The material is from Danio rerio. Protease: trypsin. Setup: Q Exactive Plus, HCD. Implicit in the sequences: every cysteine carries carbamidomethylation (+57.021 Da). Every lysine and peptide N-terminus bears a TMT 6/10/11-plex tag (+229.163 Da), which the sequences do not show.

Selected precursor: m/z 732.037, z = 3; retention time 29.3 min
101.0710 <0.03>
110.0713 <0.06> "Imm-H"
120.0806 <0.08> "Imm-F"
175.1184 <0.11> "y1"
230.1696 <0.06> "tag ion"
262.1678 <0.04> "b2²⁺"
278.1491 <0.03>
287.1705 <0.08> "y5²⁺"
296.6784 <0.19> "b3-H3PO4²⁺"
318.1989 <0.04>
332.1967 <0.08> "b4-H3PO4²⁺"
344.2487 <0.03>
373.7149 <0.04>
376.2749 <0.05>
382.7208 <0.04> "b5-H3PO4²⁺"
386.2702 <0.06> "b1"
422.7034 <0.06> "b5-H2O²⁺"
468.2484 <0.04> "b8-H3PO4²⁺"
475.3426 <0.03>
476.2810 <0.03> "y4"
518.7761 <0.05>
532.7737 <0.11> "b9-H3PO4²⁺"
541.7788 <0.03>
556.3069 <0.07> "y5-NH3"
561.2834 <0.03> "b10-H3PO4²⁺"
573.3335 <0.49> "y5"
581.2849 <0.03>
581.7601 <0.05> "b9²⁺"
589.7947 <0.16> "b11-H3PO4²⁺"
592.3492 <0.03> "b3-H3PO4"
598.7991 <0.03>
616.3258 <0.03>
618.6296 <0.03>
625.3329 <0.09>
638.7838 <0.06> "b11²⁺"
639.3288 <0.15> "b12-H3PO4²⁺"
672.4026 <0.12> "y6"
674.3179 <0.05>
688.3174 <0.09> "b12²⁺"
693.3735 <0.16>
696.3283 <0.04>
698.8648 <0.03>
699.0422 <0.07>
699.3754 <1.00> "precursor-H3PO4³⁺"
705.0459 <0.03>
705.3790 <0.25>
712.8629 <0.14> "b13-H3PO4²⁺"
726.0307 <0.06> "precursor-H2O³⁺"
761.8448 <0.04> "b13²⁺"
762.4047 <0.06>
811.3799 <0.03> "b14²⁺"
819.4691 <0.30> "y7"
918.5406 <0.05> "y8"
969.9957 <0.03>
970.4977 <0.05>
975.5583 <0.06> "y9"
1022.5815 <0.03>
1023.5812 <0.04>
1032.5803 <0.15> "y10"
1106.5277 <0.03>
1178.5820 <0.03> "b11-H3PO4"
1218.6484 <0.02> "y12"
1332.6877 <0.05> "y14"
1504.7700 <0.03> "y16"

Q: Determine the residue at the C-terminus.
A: Arginine (R)

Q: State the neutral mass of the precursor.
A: 2193.089 Da = 3 × (m/z − 1.00728).

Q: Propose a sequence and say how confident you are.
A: RHS[Phospho]ATGGGEGGVFVPSLTR
ID confidence: 99%

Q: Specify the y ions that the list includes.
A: y1, y4, y5, y6, y7, y8, y9, y10, y12, y14 and y16.

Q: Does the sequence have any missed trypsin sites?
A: The count is 1, after R1.

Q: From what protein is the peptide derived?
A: Kinesin family member 16Bb (kif16bb, F1RCT7), residues 755 to 773.